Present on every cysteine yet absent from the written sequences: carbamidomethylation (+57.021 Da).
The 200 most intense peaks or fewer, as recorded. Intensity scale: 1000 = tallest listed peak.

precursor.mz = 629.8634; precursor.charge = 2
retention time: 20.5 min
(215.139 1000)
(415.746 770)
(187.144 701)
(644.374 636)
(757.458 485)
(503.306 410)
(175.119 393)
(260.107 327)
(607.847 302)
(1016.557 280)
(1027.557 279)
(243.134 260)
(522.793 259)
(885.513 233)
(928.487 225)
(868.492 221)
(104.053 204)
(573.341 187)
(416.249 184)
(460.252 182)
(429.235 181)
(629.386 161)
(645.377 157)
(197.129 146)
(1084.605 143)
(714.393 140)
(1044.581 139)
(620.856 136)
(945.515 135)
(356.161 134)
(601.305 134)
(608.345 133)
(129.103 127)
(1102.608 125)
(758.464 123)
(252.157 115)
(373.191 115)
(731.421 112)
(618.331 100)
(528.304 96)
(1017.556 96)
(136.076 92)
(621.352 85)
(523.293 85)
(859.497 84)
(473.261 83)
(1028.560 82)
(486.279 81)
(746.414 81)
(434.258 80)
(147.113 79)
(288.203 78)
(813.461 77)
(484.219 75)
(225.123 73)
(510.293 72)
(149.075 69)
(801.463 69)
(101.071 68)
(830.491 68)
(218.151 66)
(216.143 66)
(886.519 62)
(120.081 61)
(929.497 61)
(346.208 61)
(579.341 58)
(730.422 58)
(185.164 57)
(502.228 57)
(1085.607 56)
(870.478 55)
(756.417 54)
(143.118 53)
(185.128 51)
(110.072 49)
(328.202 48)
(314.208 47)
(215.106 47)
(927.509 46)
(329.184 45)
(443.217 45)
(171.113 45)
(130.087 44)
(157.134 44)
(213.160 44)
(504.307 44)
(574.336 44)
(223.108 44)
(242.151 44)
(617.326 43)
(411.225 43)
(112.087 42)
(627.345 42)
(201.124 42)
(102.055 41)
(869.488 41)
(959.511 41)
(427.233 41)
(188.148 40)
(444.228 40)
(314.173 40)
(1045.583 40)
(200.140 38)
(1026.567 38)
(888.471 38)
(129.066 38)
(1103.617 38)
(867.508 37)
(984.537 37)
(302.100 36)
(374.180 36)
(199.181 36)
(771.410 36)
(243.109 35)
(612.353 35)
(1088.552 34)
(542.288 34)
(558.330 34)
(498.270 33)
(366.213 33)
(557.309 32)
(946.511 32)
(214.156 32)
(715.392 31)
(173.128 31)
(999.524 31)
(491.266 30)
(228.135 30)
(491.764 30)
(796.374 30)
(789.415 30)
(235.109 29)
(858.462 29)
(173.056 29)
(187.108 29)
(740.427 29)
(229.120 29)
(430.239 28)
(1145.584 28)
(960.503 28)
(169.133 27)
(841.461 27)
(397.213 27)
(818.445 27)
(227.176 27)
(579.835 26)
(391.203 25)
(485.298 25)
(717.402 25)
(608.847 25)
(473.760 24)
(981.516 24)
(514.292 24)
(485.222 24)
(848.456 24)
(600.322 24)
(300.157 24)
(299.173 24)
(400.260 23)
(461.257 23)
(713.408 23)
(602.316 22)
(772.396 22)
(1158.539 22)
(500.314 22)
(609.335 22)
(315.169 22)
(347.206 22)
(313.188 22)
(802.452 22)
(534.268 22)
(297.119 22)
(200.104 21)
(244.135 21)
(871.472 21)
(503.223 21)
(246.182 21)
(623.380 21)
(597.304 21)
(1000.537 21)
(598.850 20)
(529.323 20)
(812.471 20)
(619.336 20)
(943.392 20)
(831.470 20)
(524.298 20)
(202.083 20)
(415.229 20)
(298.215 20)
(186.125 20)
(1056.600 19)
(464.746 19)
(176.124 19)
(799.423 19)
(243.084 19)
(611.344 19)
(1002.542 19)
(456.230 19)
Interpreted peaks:
b(2) 215.139
y(7)^2 415.746
a(2) 187.144
y(4) 503.306
y(1) 175.119
y(9)-17 1027.557
y(9)^2 522.793
y(7)^2 M+1 416.249
b(4) 429.235
b(2)-18 197.129
b(10) 1084.605
y(6)-17 714.393
y(9) 1044.581
p-18^2 620.856
y(8) 945.515
y(5)-17 601.305
y(6) 731.421
y(5) 618.331
b(5) 528.304
y(9)^2 M+1 523.293
y(8)^2 473.261
y(9)-17 M+1 1028.560
y(4)-17 486.279
y(7)-17 813.461
b(5)-18 510.293
y(7) 830.491
b(2) M+1 216.143
y(10)^2 579.341
internal-IV-28 185.164
b(10) M+1 1085.607
b(7) 756.417
b(3) 314.208
y(8)-18 927.509
internal-DVLD 443.217
internal-IV 213.160
y(4) M+1 504.307
b(4)-18 411.225
imm. R-17 112.087
internal-LD-28 201.124
a(2) M+1 188.148
internal-VDV 314.173
y(9) M+1 1045.583
y(9)-18 1026.567
y(6)^2 366.213
y(8) M+1 946.511
y(6)-17 M+1 715.392
internal-LD 229.120
b(4) M+1 430.239
y(4)-18 485.298
y(8)^2 M+1 473.760
y(5)-18 600.322
internal-LDA 300.157
y(6)-18 713.408
b(6)-18 623.380
y(7)-18 812.471
y(5) M+1 619.336
a(10) 1056.600
y(8)-17^2 464.746
y(1) M+1 176.124
Top candidate: TIVDVLDATRR
Posterior probability: 90%
PTMs: none; Chemical formula: C53H95N17O18; Intensity explained: 44%; Protein match: Outer membrane protein TolC (tolC, Q9K2Y1); Neutral mass: 1257.712 Da; Residues the ladder does not order: A8-R10

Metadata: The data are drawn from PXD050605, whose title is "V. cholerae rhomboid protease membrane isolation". Sample: Vibrio cholerae O1 biovar El Tor str. N16961. Recorded for this sample: strain: N16961; material: membrane fraction; fraction: gel band 10. The peptides result from digestion with trypsin. MS instrument: Orbitrap Fusion Lumos.